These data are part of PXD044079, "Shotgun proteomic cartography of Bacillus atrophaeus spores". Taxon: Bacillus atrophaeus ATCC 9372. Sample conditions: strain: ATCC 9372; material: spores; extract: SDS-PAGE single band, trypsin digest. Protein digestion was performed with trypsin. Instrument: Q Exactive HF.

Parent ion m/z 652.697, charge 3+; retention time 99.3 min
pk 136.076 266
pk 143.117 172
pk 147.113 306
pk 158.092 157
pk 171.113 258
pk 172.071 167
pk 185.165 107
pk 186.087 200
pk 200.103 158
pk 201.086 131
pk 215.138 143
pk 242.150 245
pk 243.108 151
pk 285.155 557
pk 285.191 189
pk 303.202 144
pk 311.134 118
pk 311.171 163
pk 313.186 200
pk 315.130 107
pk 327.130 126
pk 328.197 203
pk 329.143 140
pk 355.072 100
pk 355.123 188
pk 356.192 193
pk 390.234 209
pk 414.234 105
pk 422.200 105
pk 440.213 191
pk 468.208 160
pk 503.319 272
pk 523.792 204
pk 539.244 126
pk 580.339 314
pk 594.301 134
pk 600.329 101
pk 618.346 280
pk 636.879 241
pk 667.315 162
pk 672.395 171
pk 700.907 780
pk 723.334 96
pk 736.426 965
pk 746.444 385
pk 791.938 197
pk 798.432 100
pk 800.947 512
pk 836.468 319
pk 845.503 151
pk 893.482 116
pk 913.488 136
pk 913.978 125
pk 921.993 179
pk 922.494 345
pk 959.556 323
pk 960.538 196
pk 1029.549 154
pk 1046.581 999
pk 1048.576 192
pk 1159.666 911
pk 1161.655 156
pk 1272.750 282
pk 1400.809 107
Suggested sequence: LGNAEAGAILSNVKDISGVK
Match confidence: confident, 99%
Chemical formula: C84H146N24O29; Calculated monoisotopic mass: 1955.0688 Da; Bonds covered: 18 of 19; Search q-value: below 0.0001; From protein: Alanine--tRNA ligase (alaS, A0ABN3ZBS1); Protein positions: 755-774; Neutral mass: 1955.069 Da
Annotation:
a2 143.117
y1 147.113
internal-NA-CO 158.092
b2 171.113
internal-GN 172.071
internal-NA 186.087
internal-AGA 200.103
internal-AE 201.086
internal-GAI 242.150
internal-GNA 243.108
b3 285.155
y3-H2O 285.191
y3 303.202
internal-AGAI 313.186
internal-NAE 315.130
a4 328.197
internal-AEAG 329.143
b4 356.192
y4 390.234
internal-LSNV 414.234
b5-NH3 468.208
y5 503.319
y10++ 523.792
b6-NH3 539.244
y11++ 580.339
y6-H2O 600.329
y6 618.346
y12++ 636.879
y13++ 672.395
y14++ 700.907
y15++ 736.426
y7 746.444
y16-H2O++ 791.938
y16++ 800.947
y17++ 836.468
y8 845.503
y18++ 893.482
y19-NH3++ 913.488
y19++ 921.993
y19++ 13C 922.494
y9 959.556
y10-NH3 1029.549
y10 1046.581
y11 1159.666
y12 1272.750
y14 1400.809